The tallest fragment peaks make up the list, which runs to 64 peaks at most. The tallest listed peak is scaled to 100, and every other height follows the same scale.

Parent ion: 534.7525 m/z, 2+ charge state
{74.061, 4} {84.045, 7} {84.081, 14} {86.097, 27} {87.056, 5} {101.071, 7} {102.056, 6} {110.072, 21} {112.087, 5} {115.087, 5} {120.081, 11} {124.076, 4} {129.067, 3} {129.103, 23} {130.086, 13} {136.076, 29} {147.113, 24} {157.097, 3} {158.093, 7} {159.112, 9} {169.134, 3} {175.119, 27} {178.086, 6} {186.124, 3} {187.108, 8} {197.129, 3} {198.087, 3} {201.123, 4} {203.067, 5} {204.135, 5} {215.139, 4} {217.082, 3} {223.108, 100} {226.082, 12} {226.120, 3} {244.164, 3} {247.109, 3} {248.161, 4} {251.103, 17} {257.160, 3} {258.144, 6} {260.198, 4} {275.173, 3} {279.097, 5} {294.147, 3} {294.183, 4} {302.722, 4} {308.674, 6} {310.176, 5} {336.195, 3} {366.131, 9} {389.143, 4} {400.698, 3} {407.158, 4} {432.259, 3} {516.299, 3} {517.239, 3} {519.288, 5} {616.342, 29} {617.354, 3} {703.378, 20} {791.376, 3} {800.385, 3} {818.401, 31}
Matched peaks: 175.119 y1; 432.259 y4; 519.288 y5; 616.342 y6; 308.674 y6^2; 703.378 y7; 818.401 y8; 251.103 b2; 366.131 b3; 158.093 y1-17; 257.160 y2-17; 800.385 y8-18; 400.698 y8-18^2; 223.108 a2; 203.067 int(DS); 258.144 int(SAV); 279.097 int(YD); 112.087 Imm-R-17; 136.076 Imm-Y
Proposed peptide: SYDSPSSAVR (99%)
Mods: none; Chemical formula: C44H69N13O18; Monoisotopic mass: 1067.4884 Da; Precursor mass error: +2.0 ppm; Protein's organism: Caenorhabditis elegans

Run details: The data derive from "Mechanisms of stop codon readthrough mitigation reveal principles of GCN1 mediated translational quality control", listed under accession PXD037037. Organisms in this study: Caenorhabditis elegans and Homo sapiens. Digestion of the proteins employed trypsin. Measured on Q Exactive HF (HCD).